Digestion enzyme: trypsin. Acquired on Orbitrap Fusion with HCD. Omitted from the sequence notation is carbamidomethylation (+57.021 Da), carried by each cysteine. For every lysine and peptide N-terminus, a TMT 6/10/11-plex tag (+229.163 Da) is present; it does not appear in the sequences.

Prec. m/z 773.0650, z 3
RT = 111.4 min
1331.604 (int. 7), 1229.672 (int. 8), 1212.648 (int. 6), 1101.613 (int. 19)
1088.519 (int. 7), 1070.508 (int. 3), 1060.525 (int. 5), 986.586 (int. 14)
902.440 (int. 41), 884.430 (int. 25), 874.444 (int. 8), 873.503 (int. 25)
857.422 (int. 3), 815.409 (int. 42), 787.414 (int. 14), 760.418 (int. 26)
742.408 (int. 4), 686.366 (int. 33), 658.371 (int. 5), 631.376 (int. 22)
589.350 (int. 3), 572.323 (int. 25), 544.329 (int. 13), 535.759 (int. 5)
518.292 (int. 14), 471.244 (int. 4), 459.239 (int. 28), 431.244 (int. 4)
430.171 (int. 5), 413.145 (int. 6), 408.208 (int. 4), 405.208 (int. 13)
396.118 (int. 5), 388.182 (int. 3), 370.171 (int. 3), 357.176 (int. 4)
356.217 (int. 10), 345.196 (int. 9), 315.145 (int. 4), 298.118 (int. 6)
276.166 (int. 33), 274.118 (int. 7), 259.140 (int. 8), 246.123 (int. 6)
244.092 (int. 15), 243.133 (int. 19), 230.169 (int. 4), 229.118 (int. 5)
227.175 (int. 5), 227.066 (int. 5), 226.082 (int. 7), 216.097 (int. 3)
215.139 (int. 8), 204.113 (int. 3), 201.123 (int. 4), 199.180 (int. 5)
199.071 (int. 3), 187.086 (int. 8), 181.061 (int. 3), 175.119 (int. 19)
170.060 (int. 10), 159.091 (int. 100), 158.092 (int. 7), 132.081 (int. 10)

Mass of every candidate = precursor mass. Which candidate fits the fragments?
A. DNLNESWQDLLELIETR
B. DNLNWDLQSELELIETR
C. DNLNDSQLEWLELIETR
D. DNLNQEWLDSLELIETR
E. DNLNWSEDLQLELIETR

DNLNESWQDLLELIETR, option A. The matched b and y ions number 18 for A, 11 for B, 11 for C, 11 for D and 13 for E.

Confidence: firm, 99%
Interpreted peaks: [(159.091, "W immonium"), (815.409, "b5+"), (902.440, "b6+"), (686.366, "b4+"), (276.166, "y2+"), (459.239, "b2+"), (760.418, "y6+"), (572.323, "b3+"), (873.503, "y7+"), (884.430, "b6-H2O+"), (631.376, "y5+"), (1101.613, "y9+"), (175.119, "y1+"), (243.133, "int. LE"), (244.092, "int. NE"), (518.292, "y4+"), (787.414, "a5+"), (986.586, "y8+"), (405.208, "y3+"), (544.329, "a3+"), (356.217, "int. LLE"), (345.196, "b1+"), (874.444, "a6+"), (215.139, "int. LE-CO"), (259.140, "y2-NH3+"), (1229.672, "y10+"), (1331.604, "b9+"), (158.092, "y1-NH3+"), (274.118, "int. SW"), (1088.519, "b7+"), (226.082, "int. NE-H2O"), (246.123, "int. SW-CO"), (1212.648, "y10-NH3+"), (199.180, "int. LL-CO"), (658.371, "a4+"), (1060.525, "a7+"), (229.118, "int. DL"), (430.171, "int. WQD"), (227.175, "int. LL"), (201.123, "int. DL-CO"), (230.169, "intact tag"), (315.145, "int. WQ"), (471.244, "int. DLLE"), (742.408, "y6-H2O+"), (431.244, "a2+"), (357.176, "int. LNE"), (1070.508, "b7-H2O+"), (216.097, "int. NE-CO"), (388.182, "y3-NH3+")]